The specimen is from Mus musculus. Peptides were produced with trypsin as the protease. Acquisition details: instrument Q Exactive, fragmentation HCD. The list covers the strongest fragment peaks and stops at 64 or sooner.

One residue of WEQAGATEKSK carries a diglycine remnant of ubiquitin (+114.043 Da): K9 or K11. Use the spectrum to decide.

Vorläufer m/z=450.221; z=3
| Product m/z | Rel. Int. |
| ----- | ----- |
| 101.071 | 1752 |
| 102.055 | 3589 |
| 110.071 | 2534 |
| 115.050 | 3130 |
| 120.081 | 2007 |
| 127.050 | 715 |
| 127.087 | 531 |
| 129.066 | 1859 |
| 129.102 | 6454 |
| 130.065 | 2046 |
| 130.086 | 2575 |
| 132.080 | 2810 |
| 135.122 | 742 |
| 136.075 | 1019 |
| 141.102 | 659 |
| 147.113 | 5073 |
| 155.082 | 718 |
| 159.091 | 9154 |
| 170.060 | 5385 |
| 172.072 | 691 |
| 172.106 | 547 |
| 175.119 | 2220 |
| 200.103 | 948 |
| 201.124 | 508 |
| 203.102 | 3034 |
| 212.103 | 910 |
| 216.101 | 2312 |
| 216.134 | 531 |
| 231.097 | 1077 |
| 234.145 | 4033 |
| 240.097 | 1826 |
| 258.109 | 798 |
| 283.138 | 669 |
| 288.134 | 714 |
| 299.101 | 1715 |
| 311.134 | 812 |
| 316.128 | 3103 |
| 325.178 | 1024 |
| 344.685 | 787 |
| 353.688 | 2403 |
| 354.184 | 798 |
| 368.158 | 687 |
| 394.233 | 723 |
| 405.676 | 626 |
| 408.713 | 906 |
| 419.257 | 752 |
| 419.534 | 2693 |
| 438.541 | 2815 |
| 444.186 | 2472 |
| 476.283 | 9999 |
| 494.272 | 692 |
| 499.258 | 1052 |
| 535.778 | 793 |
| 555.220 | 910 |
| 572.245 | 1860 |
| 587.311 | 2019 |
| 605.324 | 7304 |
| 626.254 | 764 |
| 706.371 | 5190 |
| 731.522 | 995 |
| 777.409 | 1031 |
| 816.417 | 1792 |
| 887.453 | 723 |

y1+ at 147.113 and y2+ at 234.145 can be matched with the modification on K9, but not with it on K11. The site is K9, and the peptide is written WEQAGATEK[GG]SK.

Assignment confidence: confident, 99%
Peak annotations: y1+ = 147.113; y2+ = 234.145; y3+ = 476.283; y4+ = 605.324; y5+ = 706.371; y5++ = 353.688; y6+ = 777.409; b2+ = 316.128; b3+ = 444.186; b5+ = 572.245; y1-H2O+ = 129.102; y1-NH3+ = 130.086; y2-H2O+ = 216.134; y4-H2O+ = 587.311; y5-H2O++ = 344.685; y7-H2O+ = 816.417; y7-H2O++ = 408.713; y8-H2O+ = 887.453; b5-NH3+ = 555.220; b6-NH3+ = 626.254; a2+ = 288.134; int AG = 129.066; int QA-CO = 172.106; int QA = 200.103; int TE-CO = 203.102; int TE = 231.097; int EQ-H2O = 240.097; int EQ = 258.109; imm Q = 101.071; imm E = 102.055; imm W = 159.091